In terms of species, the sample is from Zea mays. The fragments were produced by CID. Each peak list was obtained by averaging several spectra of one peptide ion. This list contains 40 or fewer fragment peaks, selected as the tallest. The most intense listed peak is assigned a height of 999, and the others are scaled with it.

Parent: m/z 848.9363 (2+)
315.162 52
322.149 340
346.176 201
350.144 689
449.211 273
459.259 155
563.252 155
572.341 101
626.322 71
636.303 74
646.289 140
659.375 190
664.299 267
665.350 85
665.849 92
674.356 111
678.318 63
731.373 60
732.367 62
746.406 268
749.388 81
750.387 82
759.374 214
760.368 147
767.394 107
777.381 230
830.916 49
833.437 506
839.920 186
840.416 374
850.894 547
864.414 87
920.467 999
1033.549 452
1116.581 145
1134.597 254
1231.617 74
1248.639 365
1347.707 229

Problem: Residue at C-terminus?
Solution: R = arginine.

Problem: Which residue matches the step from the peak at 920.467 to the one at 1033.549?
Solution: The distance between the peaks is 113.082, which fits the residue mass of leucine or isoleucine (L/I), 113.084.

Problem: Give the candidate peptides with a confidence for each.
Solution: YWVNTLSSSSLLGNR [99%]

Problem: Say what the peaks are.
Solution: 315.16 [int(VNT)] | 322.15 [a_2] | 346.18 [y_3] | 350.14 [b_2] | 449.21 [b_3] | 459.26 [y_4] | 563.25 [b_4] | 572.34 [y_5] | 636.30 [a_5] | 646.29 [b_5-H2O] | 659.38 [y_6] | 664.30 [b_5] | 665.35 [y_13-H2O²⁺] | 665.85 [y_13-NH3²⁺] | 674.36 [y_13²⁺] | 746.41 [y_7] | 749.39 [a_6] | 759.37 [b_6-H2O] | 760.37 [b_6-H2O isotope] | 767.39 [y_14²⁺] | 777.38 [b_6] | 833.44 [y_8] | 839.92 [parent-H2O²⁺] | 840.42 [parent-NH3²⁺] | 864.41 [b_7] | 920.47 [y_9] | 1033.55 [y_10] | 1116.58 [y_11-H2O] | 1134.60 [y_11] | 1231.62 [y_12-NH3] | 1248.64 [y_12] | 1347.71 [y_13]

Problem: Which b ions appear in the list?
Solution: b2, b3, b4, b5, b6 and b7.

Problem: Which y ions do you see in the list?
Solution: y3, y4, y5, y6, y7, y8, y9, y10, y11, y12, y13 and y14.

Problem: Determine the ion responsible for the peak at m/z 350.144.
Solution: The peak at m/z 350.144 belongs to b_2, i.e. the first 2 residues (YW), charge 1+.